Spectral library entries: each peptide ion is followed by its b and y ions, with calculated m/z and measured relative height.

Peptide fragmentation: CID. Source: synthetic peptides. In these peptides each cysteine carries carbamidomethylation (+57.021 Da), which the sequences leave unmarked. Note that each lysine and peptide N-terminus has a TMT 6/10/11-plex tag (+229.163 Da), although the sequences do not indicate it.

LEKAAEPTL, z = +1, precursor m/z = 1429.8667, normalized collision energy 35
472.2969	1	b2
829.5547	13	b3
900.5919	17	b4
958.5771	5	y7
971.6290	26	b5
1087.6196	3	y8
1100.6716	100	b6
1197.7244	3	b7
1298.7720	6	b8

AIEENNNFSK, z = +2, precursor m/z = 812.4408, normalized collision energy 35
301.2073	62	b1
376.2757	36	y1
414.2914	58	b2
463.3078	69	y2
543.3340	98	b3
610.3762	49	y3
672.3766	85	b4
724.4191	40	y4
786.4195	45	b5
838.4620	48	y5
900.4624	35	b6
952.5049	100	y6
1014.5054	44	b7
1081.5476	90	y7
1161.5737	50	b8
1210.5901	90	y8
1248.6058	30	b9
1323.6742	58	y9

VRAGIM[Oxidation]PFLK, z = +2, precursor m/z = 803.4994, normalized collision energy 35
329.2386	7	b1
376.2757	100	y1
485.3397	25	b2
489.3598	25	y2
556.3768	7	b3
559.3231	13	b8^2+
561.3331	3	y8^2+
613.3983	5	b4
615.8652	10	b9^2+
636.4282	7	y3
639.3837	17	y9^2+
726.4824	62	b5
733.4810	85	y4
873.5178	46	b6
880.5164	15	y5
970.5706	3	b7
993.6005	1	y6
1050.6219	11	y7
1117.6389	21	b8
1121.6591	20	y8
1230.7230	41	b9
1277.7601	8	y9

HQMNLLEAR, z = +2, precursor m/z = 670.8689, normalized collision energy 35
244.6450	1	y4^2+
246.1561	49	y2
358.2085	4	y6^2+
367.2291	31	b1
370.6892	33	b4^2+
375.1987	6	y3
427.2312	49	b5^2+
483.7733	8	b6^2+
488.2827	8	y4
495.2877	26	b2
548.2946	18	b7^2+
583.8131	32	b8^2+
601.3668	8	y5
626.3282	28	b3
715.4097	17	y6
740.3711	24	b4
846.4502	40	y7
853.4552	32	b5
966.5392	36	b6
974.5088	69	y8
1095.5818	100	b7
1166.6189	28	b8

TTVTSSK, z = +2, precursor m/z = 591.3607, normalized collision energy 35
331.2179	37	b1
376.2757	26	y1
432.2656	40	b2
463.3078	26	y2
531.3340	60	b3
550.3398	45	y3
632.3817	28	b4
651.3875	100	y4
719.4137	13	b5
750.4559	50	y5
806.4457	11	b6
851.5035	77	y6

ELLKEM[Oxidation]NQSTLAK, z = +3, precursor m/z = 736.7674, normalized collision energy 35
376.2757	50	y1
447.3128	100	y2
536.3444	100	b5^2+
560.3969	50	y3
661.4446	50	y4
666.8835	50	b7^2+
748.4766	100	y5
774.4288	50	b9^2+
881.4947	50	b11^2+
925.5447	50	y12^2+

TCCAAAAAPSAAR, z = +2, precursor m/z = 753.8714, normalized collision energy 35
317.1932	1	y3
331.2179	5	b1
357.6983	3	y8^2+
393.2169	2	y9^2+
428.7354	1	y10^2+
491.2485	5	b2
501.2780	14	y5
508.7507	1	y11^2+
572.3151	13	y6
643.3522	14	y7
651.2792	11	b3
714.3893	22	y8
722.3163	100	b4
785.4265	14	y9
793.3534	18	b5
856.4636	11	y10
864.3905	19	b6
935.4276	26	b7
1006.4648	48	b8
1016.4942	9	y11
1176.5248	15	y12
1190.5496	2	b10
1261.5867	3	b11
1332.6238	7	b12